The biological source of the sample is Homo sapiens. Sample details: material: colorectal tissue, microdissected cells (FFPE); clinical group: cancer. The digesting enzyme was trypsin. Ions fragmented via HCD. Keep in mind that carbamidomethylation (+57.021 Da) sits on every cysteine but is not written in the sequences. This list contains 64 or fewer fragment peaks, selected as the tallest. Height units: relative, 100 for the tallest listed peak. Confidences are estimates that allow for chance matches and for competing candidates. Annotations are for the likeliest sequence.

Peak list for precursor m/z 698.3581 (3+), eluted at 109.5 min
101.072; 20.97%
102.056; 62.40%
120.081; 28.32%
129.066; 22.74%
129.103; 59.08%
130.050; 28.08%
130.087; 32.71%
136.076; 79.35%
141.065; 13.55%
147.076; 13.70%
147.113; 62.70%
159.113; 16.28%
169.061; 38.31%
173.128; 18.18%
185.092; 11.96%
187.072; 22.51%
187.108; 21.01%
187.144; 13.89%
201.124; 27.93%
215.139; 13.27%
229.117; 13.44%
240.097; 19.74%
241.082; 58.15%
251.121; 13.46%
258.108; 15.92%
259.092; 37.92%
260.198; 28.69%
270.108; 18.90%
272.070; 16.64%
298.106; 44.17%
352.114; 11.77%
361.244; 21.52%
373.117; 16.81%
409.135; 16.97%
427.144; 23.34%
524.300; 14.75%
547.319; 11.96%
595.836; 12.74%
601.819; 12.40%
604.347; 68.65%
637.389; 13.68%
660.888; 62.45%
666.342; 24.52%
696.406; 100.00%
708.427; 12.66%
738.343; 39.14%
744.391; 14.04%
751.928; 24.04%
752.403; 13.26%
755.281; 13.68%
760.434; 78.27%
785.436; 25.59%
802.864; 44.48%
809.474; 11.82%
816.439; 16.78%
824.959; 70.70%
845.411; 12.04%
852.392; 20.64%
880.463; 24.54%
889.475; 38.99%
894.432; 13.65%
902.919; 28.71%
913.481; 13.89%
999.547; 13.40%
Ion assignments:
  147.113 y1+
  260.198 y2+
  361.244 y3+
  524.300 y4+
  637.389 y5+
  708.427 y6+
  809.474 y7+
  547.319 y9++
  604.347 y10++
  660.888 y11++
  696.406 y12++
  760.434 y13++
  824.959 y14++
  889.475 y15++
  187.072 b2+
  129.103 y1-H2O+
  130.087 y1-NH3+
  595.836 y10-NH3++
  751.928 y13-NH3++
  816.439 y14-NH3++
  880.463 y15-H2O++
  169.061 b2-H2O+
  298.106 b3-H2O+
  427.144 b4-H2O+
  755.281 b7-H2O+
  102.056 a1+
  187.144 TL-CO internal
  215.139 TL internal
  240.097 EQ-H2O internal
  241.082 EE-H2O internal
  258.108 EQ internal
  259.092 EE internal
  101.072 imm Q
  136.076 imm Y
Putative peptide: EGEEEQAINRQTALYTLK, probability 0.99
Monoisotopic mass: 2092.0437 Da
Backbone bonds with an ion: 15 of 17
Protein's organism: Homo sapiens
Order not fixed by the main ion series: E1-G2, R10-Q11